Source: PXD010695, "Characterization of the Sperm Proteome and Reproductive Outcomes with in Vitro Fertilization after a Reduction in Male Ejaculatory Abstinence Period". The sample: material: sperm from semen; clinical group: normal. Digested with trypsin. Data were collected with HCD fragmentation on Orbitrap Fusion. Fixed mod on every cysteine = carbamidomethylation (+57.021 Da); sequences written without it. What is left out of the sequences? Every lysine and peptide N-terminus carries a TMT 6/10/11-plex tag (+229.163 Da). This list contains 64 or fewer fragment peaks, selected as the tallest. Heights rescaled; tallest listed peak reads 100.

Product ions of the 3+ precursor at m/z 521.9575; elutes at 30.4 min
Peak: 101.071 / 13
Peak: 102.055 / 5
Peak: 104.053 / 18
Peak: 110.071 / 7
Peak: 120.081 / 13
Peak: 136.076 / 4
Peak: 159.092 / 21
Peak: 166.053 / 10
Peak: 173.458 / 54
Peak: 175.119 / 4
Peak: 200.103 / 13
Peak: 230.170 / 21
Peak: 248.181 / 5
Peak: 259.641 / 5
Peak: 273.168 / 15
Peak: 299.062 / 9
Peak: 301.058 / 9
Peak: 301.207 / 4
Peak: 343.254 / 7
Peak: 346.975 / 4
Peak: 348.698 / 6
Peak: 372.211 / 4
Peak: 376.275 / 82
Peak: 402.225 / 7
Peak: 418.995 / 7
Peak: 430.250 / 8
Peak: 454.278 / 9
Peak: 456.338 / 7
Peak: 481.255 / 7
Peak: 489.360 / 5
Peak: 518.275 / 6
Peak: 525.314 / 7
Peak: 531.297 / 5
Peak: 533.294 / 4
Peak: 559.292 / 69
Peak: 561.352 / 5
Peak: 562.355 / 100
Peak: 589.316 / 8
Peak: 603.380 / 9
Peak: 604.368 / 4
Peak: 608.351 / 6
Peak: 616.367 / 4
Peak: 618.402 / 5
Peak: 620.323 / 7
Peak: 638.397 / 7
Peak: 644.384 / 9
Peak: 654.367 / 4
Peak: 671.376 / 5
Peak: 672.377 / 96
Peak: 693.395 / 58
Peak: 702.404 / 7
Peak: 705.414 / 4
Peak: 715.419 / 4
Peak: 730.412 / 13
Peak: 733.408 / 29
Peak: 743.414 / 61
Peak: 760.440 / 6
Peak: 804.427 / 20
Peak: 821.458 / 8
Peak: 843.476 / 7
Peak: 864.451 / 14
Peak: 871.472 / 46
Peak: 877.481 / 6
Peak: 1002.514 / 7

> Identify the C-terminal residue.
It is lysine (K).

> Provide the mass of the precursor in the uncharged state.
1562.851 Da, calculated as (m/z − 1.00728) × 3.

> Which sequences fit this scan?
1. AEELAQMWK [99%]

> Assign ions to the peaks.
imm Q	101.07
imm E	102.06
imm M	104.05
imm W	159.09
AQ internal	200.10
cleaved tag	230.17
y2-NH3^2	273.17
b1	301.21
y1	376.28
b2	430.25
a3	531.30
b3	559.29
y2	562.36
a4	644.38
b4-H2O	654.37
b4	672.38
y3	693.40
a5	715.42
b5	743.41
y4-NH3	804.43
y4	821.46
a6	843.48
b6	871.47
b7	1002.51

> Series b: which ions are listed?
b1, b2, b3, b4, b5, b6 and b7.

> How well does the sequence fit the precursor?
The deviation from the calculated m/z of 521.9584 is -1.6 ppm.